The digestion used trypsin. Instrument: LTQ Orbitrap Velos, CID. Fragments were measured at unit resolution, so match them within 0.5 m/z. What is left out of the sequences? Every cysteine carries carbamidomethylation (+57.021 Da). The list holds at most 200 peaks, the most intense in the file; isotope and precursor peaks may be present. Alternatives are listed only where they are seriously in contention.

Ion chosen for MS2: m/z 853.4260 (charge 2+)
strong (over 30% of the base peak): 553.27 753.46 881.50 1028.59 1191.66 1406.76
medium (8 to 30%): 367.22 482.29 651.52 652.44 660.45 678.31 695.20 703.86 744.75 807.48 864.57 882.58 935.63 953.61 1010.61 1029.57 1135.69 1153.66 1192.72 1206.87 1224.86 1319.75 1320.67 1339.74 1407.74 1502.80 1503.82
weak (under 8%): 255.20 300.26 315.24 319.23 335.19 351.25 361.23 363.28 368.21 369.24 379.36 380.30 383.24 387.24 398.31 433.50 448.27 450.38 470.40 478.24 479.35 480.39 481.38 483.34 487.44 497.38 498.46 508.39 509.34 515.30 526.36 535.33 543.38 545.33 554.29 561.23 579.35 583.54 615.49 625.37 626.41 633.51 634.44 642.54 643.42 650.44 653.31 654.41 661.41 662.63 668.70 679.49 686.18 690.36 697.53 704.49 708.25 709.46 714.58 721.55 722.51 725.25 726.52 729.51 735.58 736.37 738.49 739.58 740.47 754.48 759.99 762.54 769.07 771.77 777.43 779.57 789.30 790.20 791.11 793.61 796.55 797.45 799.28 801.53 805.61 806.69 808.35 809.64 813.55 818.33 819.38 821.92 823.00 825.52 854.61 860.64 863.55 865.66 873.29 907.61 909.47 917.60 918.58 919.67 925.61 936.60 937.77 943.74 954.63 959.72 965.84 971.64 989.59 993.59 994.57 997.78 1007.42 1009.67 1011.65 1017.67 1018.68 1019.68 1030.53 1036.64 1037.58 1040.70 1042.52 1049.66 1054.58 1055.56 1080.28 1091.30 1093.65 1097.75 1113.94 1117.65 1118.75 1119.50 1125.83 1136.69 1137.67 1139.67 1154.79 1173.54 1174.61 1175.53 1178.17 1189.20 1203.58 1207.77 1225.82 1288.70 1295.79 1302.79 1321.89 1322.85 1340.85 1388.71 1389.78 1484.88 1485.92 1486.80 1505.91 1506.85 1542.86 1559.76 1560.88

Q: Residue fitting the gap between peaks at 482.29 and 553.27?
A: The distance between the peaks is 70.98, which fits the residue mass of alanine (A), 71.04.

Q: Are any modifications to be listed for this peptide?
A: No, nothing to report.

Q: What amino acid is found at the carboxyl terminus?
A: Lysine [K].

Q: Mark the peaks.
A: 367.22 y3 +YGK, 482.29 y4 +D, 553.27 y5 +A, 652.44 y6 +V, 753.46 y7 +T, 881.50 y8 +Q, 1028.59 y9 +F, 1191.66 y10 +Y, 1319.75 y11 +Q, 1406.76 y12 +S, 703.86 y12++, 300.26 b3 +SLV, 387.24 b4 +S, 678.31 b6 +QY, 825.52 b7 +F, 953.61 b8 +Q, 1054.58 b9 +T, 1153.66 b10 +V, 1339.74 b12 +AD, 1502.80 b13 +Y, 1559.76 b14 +G, 535.33 y5-H2O, 863.55 y8-H2O, 864.57 y8-NH3, 1010.61 y9-H2O, 1173.54 y10-H2O, 651.52 y11-H2O++, 1388.71 y12-H2O, 369.24 b4-H2O, 497.38 b5-H2O, 660.45 b6-H2O, 807.48 b7-H2O, 935.63 b8-H2O, 1036.64 b9-H2O, 1135.69 b10-H2O, 1484.88 b13-H2O, 650.44 a6, 797.45 a7, 368.21 y3 13C, 483.34 y4 13C, 498.46 b5-H2O 13C, 554.29 y5 13C, 653.31 y6 13C, 679.49 b6 13C, 754.48 y7 13C, 808.35 b7-H2O 13C, 865.66 y8-NH3 13C, 882.58 y8 13C, 954.63 b8 13C, 1029.57 y9 13C, 1055.56 b9 13C, 1154.79 b10 13C, 1192.72 y10 13C, 1320.67 y11 13C, 1340.85 b12 13C, 1407.74 y12 13C, 1503.82 b13 13C, 1560.88 b14 13C

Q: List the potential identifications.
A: SLVSQYFQTVADYGK
Confidence: 0.99
Competing matches: none in contention

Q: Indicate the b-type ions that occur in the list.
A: b3, b4, b6, b7, b8, b9, b10, b12, b13 and b14.

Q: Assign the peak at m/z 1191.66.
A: The annotation at m/z 1191.66 is y10, which stands for the last 10 residues (YFQTVADYGK), charge 1+.

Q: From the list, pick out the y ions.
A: y3, y4, y5, y6, y7, y8, y9, y10, y11 and y12.

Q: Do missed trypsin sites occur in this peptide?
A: No missed cleavages.